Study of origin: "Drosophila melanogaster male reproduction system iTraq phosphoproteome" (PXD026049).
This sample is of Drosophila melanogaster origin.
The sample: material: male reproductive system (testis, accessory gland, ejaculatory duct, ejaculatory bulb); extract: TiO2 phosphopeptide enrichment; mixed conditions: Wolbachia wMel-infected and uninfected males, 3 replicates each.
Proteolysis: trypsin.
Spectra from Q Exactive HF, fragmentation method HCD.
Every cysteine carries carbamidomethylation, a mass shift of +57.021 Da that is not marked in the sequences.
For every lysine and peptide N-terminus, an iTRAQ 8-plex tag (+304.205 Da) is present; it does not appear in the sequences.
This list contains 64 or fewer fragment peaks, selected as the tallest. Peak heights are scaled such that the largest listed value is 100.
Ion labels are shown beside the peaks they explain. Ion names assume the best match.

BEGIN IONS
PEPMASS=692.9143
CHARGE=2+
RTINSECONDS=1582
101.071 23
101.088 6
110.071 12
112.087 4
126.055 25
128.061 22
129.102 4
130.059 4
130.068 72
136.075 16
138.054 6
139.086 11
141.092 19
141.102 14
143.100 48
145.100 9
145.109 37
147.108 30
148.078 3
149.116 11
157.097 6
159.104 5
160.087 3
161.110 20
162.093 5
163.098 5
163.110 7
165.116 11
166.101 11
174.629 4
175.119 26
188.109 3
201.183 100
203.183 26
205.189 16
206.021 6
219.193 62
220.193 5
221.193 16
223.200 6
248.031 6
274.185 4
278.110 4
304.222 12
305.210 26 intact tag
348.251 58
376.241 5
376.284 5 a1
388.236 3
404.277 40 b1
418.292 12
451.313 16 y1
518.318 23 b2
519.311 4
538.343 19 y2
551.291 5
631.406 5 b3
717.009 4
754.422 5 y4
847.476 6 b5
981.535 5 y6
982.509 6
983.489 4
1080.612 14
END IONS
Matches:
  VNITDSK, probability 90%
Mods: only the fixed ones
Matched intensity: 15%
Backbone bonds with an ion: 5 of 6
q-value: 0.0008
Source protein: Superoxide dismutase [Cu-Zn] (Sod1, P61851)
Location: 96-102
Organism: Drosophila melanogaster
Precursor neutral mass: 1383.814 Da